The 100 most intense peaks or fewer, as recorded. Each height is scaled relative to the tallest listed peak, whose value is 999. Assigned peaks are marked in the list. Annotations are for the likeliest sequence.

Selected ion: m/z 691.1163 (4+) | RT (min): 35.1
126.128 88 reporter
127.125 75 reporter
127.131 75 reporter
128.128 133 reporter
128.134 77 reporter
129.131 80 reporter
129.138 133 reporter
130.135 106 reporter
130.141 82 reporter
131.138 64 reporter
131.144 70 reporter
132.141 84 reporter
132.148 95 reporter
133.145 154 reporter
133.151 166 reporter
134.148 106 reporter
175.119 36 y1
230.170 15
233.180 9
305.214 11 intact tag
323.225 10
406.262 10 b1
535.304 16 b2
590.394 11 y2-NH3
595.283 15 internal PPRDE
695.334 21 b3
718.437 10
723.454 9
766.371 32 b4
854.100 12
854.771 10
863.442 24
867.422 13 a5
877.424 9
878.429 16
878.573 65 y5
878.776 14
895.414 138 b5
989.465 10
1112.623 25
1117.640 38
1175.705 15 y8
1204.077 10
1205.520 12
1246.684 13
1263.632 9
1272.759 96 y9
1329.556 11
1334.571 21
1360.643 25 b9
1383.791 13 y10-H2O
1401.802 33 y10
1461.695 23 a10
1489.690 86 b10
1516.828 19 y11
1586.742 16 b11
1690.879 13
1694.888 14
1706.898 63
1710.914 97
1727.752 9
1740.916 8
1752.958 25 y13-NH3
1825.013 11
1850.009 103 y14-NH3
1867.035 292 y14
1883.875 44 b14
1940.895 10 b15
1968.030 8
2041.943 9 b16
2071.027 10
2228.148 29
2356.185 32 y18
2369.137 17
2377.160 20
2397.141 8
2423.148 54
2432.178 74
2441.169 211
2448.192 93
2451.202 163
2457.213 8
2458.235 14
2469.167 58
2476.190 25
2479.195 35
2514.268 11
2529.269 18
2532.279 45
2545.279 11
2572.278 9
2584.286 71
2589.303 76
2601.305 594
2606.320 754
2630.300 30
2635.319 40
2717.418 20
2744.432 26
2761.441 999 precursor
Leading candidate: (+304.21)-TEC(+57.02)AEPPRDEPPAEGTLK(+304.21)R (firm)
Modified residues: a TMTpro tag on the N-terminus, carbamidomethylation on C3 and a TMTpro tag on K18 | Elemental formula: C105[13C]14H195N29[15N]4O39S | Error: -0.0 ppm | Cleavages seen: 13 of 18

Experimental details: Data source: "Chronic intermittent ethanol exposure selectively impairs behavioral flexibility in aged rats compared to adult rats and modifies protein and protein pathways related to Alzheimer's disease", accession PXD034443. The sample analysed here came from Rattus norvegicus. The sample: material: hippocampus; time: young adult (8 weeks old at start); tmt mix: ethanol gavage and water gavage rats; fraction: 13. The protease here was trypsin. Spectra were acquired on Q Exactive HF.